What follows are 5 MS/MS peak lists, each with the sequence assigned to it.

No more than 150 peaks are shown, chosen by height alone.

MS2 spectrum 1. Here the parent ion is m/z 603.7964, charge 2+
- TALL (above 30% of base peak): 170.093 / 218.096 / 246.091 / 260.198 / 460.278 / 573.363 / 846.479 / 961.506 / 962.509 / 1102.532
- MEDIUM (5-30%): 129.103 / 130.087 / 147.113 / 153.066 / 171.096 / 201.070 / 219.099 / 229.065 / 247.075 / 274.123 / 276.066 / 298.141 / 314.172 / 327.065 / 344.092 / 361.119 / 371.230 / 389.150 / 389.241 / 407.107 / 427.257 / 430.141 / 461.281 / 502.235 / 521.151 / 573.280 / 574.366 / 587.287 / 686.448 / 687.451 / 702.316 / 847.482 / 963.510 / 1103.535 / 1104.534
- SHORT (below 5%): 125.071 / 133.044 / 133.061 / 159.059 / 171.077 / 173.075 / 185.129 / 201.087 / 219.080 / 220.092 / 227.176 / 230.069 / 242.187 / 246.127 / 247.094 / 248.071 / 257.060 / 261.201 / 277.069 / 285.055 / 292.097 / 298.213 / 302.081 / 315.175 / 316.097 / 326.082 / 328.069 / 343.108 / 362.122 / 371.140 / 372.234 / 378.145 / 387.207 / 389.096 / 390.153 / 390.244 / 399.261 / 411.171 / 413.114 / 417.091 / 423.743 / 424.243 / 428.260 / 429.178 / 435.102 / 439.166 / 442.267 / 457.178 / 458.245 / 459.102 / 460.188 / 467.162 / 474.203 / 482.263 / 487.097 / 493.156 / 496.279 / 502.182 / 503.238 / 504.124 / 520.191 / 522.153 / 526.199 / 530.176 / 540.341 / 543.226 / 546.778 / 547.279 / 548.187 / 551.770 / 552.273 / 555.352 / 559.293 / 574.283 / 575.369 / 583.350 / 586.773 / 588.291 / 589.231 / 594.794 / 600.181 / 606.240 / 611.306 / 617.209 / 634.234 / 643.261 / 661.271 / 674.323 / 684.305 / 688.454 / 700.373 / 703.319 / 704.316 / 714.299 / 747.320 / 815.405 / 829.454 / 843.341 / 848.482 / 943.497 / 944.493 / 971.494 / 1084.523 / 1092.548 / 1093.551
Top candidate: NMDC(+57.02)IIAEIK (99%)
Fragment annotation: 129.103 y1-H2O; 130.087 y1-NH3; 133.044 imm C(cam); 147.113 y1; 185.129 internal IA; 201.087 internal AE; 218.096 a2; 219.080 internal MD-CO; 219.099 a2 iso1; 227.176 internal II; 229.065 b2-NH3; 230.069 b2-NH3 iso1; 242.187 y2-H2O; 246.091 b2; 246.127 internal C(+57.02)I-CO; 247.075 internal MD; 247.094 b2 iso1; 248.071 internal DC(+57.02)-CO; 260.198 y2; 261.201 y2 iso1; 274.123 internal C(+57.02)I; 276.066 internal DC(+57.02); 277.069 internal DC(+57.02) iso1; 298.213 internal IIA; 314.172 internal IAE; 315.175 internal IAE iso1; 343.108 b3-H2O; 344.092 b3-NH3; 361.119 b3; 362.122 b3 iso1; 371.230 y3-H2O; 372.234 y3-H2O iso1; 387.207 internal C(+57.02)II; 389.150 internal DC(+57.02)I; 389.241 y3; 390.153 internal DC(+57.02)I iso1; 390.244 y3 iso1; 407.107 internal MDC(+57.02); 423.743 y7^2; 424.243 y7^2 iso1; 427.257 internal IIAE; 428.260 internal IIAE iso1; 442.267 y4-H2O; 458.245 internal C(+57.02)IIA; 460.278 y4; 461.281 y4 iso1; 493.156 a4; 502.235 internal DC(+57.02)II; 503.238 internal DC(+57.02)II iso1; 504.124 b4-NH3; 520.191 internal MDC(+57.02)I; 521.151 b4; 522.153 b4 iso1; 546.778 y9^2; 547.279 y9^2 iso1; 555.352 y5-H2O; 573.363 y5; 574.366 y5 iso1; 575.369 y5 iso2; 594.794 precursor-H2O^2; 606.240 a5; 617.209 b5-NH3; 634.234 b5; 686.448 y6; 687.451 y6 iso1; 688.454 y6 iso2; 747.320 b6; 829.454 y7-NH3; 846.479 y7; 847.482 y7 iso1; 848.482 y7 iso2; 943.497 y8-H2O; 944.493 y8-H2O iso1; 961.506 y8; 962.509 y8 iso1; 963.510 y8 iso2; 1092.548 y9; 1093.551 y9 iso1

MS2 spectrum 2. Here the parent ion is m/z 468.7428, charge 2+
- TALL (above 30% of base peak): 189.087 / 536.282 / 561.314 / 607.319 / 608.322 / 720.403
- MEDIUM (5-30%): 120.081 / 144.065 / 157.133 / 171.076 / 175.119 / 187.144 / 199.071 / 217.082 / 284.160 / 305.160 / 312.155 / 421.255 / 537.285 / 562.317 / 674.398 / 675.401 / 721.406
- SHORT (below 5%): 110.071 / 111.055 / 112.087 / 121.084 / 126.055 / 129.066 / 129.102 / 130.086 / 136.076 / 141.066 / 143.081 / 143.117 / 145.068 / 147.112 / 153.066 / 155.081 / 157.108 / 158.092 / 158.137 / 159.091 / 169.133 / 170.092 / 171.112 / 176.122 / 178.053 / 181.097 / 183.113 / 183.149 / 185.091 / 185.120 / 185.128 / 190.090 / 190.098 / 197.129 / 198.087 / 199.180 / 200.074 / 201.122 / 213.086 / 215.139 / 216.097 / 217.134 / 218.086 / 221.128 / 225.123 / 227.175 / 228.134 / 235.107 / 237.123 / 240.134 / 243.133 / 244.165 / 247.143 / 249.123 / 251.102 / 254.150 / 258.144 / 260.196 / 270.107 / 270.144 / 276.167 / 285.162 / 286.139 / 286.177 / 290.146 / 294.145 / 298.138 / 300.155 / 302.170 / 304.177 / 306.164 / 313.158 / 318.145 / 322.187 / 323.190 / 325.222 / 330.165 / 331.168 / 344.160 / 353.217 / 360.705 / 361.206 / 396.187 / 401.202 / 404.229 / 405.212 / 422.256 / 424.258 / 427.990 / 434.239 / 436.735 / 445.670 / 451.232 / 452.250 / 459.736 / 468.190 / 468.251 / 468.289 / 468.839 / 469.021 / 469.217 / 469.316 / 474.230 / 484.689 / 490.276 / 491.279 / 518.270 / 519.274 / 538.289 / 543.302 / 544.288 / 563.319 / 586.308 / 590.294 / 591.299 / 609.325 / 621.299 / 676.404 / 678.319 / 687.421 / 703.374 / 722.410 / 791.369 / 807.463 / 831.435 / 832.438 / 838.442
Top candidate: DTLAS(+27.99)VFR (90%)
Fragment annotation: 112.087 imm R-NH3; 120.081 imm F; 121.084 imm F iso1; 157.108 y1-H2O; 157.133 internal LA-CO; 158.092 y1-NH3; 158.137 internal LA-CO iso1; 175.119 y1; 176.122 y1 iso1; 185.128 internal LA; 187.144 internal TL-CO; 189.087 a2; 190.090 a2 iso1; 197.129 internal TL-H2O; 199.071 b2-H2O; 200.074 b2-H2O iso1; 215.139 internal TL; 217.082 b2; 218.086 b2 iso1; 247.143 internal VF; 286.139 internal AS(+27.99)V; 286.177 internal TLA; 300.155 internal LAS(+27.99); 302.170 a3; 304.177 y2-H2O; 305.160 y2-NH3; 306.164 y2-NH3 iso1; 312.155 b3-H2O; 313.158 b3-H2O iso1; 322.187 y2; 323.190 y2 iso1; 330.165 b3; 331.168 b3 iso1; 360.705 y6^2; 361.206 y6^2 iso1; 401.202 b4; 404.229 y3-NH3; 421.255 y3; 422.256 y3 iso1; 459.736 precursor-H2O^2; 518.270 y4-H2O; 519.274 y4-H2O iso1; 536.282 y4; 537.285 y4 iso1; 538.289 y4 iso2; 590.294 y5-NH3; 591.299 y5-NH3 iso1; 607.319 y5; 608.322 y5 iso1; 609.325 y5 iso2; 703.374 y6-NH3; 720.403 y6; 721.406 y6 iso1; 722.410 y6 iso2

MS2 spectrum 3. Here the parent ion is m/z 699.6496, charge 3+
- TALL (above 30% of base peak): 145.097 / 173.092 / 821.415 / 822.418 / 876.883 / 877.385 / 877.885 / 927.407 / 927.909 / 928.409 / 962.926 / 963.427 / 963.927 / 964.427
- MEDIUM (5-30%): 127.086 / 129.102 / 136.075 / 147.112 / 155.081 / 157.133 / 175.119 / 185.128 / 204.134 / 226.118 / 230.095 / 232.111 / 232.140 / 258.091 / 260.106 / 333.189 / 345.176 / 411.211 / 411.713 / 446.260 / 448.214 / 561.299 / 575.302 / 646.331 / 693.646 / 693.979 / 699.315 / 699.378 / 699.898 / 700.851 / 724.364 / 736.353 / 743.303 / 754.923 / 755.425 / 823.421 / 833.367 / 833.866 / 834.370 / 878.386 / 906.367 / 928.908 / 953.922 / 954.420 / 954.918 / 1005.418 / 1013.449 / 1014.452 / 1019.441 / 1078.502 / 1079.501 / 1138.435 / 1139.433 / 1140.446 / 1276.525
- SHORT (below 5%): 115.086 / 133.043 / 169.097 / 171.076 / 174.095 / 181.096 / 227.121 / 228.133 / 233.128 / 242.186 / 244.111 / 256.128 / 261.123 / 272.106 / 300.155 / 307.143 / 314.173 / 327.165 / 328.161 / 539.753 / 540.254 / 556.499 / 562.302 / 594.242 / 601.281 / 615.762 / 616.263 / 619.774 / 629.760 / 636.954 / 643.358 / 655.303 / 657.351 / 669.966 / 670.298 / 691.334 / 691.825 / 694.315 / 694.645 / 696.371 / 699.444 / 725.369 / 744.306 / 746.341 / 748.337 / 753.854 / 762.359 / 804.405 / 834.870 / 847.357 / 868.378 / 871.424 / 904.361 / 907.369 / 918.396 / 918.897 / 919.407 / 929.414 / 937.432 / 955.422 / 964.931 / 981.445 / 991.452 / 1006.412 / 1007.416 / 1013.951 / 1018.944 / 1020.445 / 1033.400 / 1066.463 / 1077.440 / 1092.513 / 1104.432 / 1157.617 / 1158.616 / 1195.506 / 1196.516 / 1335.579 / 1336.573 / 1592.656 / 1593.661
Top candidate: ATATSC(+71.04)RPC(+57.02)PC(+57.02)PYIDASR (90%)
Fragment annotation: 133.043 imm C(cam); 136.075 imm Y; 145.097 a2; 155.081 b2-H2O; 173.092 b2; 174.095 b2 iso1; 175.119 y1; 226.118 b3-H2O; 227.121 b3-H2O iso1; 230.095 internal PC(+57.02)-CO; 233.128 internal PY-CO; 258.091 internal PC(+57.02); 261.123 internal PY; 300.155 internal IDA; 327.165 b4-H2O; 333.189 y3; 345.176 b4; 411.211 y7^2; 411.713 y7^2 iso1; 448.214 y4; 539.753 y9^2; 540.254 y9^2 iso1; 561.299 y5; 562.302 y5 iso1; 629.760 b11-H2O^2; 693.646 precursor-H2O^3; 693.979 precursor-H2O^3 iso1; 694.315 precursor-H2O^3 iso2; 694.645 precursor-H2O^3 iso3; 724.364 y6; 725.369 y6 iso1; 746.341 y12^2; 762.359 b7; 821.415 y7; 822.418 y7 iso1; 823.421 y7 iso2; 833.367 y13^2; 833.866 y13^2 iso1; 834.370 y13^2 iso2; 834.870 y13^2 iso3; 868.378 y14-NH3^2; 876.883 y14^2; 877.385 y14^2 iso1; 877.885 y14^2 iso2; 878.386 y14^2 iso3; 918.396 b16^2; 918.897 b16^2 iso1; 919.407 b16^2 iso2; 927.407 y15^2; 927.909 y15^2 iso1; 928.409 y15^2 iso2; 928.908 y15^2 iso3; 953.922 y16-H2O^2; 954.420 y16-H2O^2 iso1; 954.918 y16-H2O^2 iso2; 955.422 y16-H2O^2 iso3; 962.926 y16^2; 963.427 y16^2 iso1; 963.927 y16^2 iso2; 964.427 y16^2 iso3; 981.445 y8; 1013.449 y17^2; 1013.951 y17^2 iso1; 1014.452 y17^2 iso2; 1019.441 b9; 1020.445 b9 iso1; 1078.502 y9; 1079.501 y9 iso1; 1276.525 b11; 1335.579 y11; 1336.573 y11 iso1

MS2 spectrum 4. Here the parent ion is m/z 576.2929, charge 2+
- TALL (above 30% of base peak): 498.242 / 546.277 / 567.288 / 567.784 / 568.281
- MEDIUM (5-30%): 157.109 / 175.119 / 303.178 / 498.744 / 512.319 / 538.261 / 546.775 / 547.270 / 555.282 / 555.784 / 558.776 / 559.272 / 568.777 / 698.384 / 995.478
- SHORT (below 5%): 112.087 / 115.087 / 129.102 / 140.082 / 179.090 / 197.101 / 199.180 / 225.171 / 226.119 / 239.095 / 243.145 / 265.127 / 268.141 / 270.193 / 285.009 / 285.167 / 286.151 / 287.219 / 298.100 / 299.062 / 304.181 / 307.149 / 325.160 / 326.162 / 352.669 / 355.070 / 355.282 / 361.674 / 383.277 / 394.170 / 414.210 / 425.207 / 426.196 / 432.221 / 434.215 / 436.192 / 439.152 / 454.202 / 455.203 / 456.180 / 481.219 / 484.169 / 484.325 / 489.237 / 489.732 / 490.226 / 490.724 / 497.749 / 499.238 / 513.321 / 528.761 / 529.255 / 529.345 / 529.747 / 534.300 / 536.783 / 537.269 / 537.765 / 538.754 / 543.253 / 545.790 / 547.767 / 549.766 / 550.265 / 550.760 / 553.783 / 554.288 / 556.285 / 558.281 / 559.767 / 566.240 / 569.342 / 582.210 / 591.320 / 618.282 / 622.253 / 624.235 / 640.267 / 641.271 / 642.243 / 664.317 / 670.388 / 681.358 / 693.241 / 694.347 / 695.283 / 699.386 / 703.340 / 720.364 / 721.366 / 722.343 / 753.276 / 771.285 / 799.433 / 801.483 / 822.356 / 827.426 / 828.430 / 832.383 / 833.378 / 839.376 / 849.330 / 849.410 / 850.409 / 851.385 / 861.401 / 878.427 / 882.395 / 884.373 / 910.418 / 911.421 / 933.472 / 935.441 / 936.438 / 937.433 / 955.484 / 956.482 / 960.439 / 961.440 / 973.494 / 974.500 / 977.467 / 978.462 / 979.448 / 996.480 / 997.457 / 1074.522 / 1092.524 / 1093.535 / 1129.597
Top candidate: RLLEGEEQR + a sodium ion in place of a proton (+21.982 Da) (site open) (90%)
Fragment annotation: 112.087 imm R-NH3; 157.109 y1-H2O; 175.119 y1; 270.193 b2; 285.167 y2-H2O; 286.151 y2-NH3; 303.178 y2; 304.181 y2 iso1; 355.282 a3; 383.277 b3; 425.207 b7^2; 436.192 y3-H2O; 454.202 y3; 455.203 y3 iso1; 484.325 a4; 489.237 b8^2; 489.732 y8-NH3^2; 498.242 y8^2; 498.744 y8^2 iso1; 512.319 b4; 513.321 b4 iso1; 567.288 precursor-H2O^2; 567.784 precursor-NH3^2; 568.281 precursor-NH3^2 iso1; 568.777 precursor-NH3^2 iso2; 569.342 b5; 622.253 y5-H2O; 640.267 y5; 641.271 y5 iso1; 670.388 a6; 681.358 b6-NH3; 698.384 b6; 699.386 b6 iso1; 832.383 b7-NH3; 849.410 b7; 850.409 b7 iso1; 882.395 y7; 960.439 b8-NH3; 961.440 b8-NH3 iso1; 977.467 b8; 978.462 b8 iso1; 995.478 y8; 996.480 y8 iso1

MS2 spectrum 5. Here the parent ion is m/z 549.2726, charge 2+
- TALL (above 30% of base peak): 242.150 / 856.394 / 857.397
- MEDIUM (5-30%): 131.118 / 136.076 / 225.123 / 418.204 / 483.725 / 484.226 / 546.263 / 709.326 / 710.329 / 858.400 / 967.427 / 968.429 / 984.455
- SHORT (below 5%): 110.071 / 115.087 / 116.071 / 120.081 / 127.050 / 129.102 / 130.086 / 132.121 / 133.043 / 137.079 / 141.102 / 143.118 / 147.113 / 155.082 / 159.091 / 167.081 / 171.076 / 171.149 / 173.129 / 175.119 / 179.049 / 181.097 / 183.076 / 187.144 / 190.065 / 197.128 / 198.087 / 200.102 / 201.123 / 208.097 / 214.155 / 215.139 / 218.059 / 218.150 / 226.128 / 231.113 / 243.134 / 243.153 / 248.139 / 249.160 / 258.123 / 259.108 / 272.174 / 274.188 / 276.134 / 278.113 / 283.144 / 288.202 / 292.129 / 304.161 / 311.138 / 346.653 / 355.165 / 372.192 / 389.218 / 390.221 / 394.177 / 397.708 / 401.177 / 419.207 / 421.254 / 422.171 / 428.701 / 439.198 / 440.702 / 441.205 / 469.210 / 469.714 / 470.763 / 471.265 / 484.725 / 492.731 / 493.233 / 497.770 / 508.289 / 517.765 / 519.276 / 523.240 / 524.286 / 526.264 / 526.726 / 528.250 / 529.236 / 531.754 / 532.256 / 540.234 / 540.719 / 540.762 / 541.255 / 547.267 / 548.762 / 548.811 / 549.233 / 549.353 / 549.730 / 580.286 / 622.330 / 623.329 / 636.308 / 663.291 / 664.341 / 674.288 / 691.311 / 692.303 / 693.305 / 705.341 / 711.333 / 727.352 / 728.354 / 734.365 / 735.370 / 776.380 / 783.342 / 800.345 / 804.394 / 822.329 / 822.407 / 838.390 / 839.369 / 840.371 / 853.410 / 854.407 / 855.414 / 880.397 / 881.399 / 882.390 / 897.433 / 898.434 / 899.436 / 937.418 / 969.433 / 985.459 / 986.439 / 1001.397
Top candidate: LQFYQNRE (99%)
Fragment annotation: 120.081 imm F; 136.076 imm Y; 137.079 imm Y iso1; 214.155 a2; 225.123 b2-NH3; 226.128 b2-NH3 iso1; 242.150 b2; 243.153 b2 iso1; 248.139 internal QF-CO; 276.134 internal QF; 283.144 internal FY-CO; 292.129 internal YQ; 304.161 y2; 311.138 internal FY; 346.653 y5-NH3^2; 355.165 y5^2; 372.192 b3-NH3; 389.218 b3; 390.221 b3 iso1; 401.177 y3-NH3; 418.204 y3; 419.207 y3 iso1; 428.701 y6^2; 439.198 internal QFY; 483.725 y7-H2O^2; 484.226 y7-H2O^2 iso1; 484.725 y7-H2O^2 iso2; 492.731 y7^2; 493.233 y7^2 iso1; 528.250 y4-H2O; 529.236 y4-NH3; 540.762 precursor-NH3^2; 546.263 y4; 547.267 y4 iso1; 691.311 y5-H2O; 692.303 y5-NH3; 693.305 y5-NH3 iso1; 709.326 y5; 710.329 y5 iso1; 711.333 y5 iso2; 776.380 b6-H2O; 838.390 y6-H2O; 839.369 y6-NH3; 840.371 y6-NH3 iso1; 856.394 y6; 857.397 y6 iso1; 858.400 y6 iso2; 967.427 y7-NH3; 968.429 y7-NH3 iso1; 969.433 y7-NH3 iso2; 984.455 y7; 985.459 y7 iso1

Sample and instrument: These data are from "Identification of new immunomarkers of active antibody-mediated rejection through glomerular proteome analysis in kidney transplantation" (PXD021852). Sample: Homo sapiens. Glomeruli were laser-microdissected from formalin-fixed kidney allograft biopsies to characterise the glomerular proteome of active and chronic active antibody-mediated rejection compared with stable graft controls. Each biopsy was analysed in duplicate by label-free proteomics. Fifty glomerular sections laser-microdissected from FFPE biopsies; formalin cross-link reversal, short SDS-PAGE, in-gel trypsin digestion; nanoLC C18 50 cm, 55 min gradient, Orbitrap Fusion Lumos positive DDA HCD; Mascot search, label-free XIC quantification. Proteolysis was carried out with trypsin. Instrument for these spectra: Orbitrap Fusion Lumos.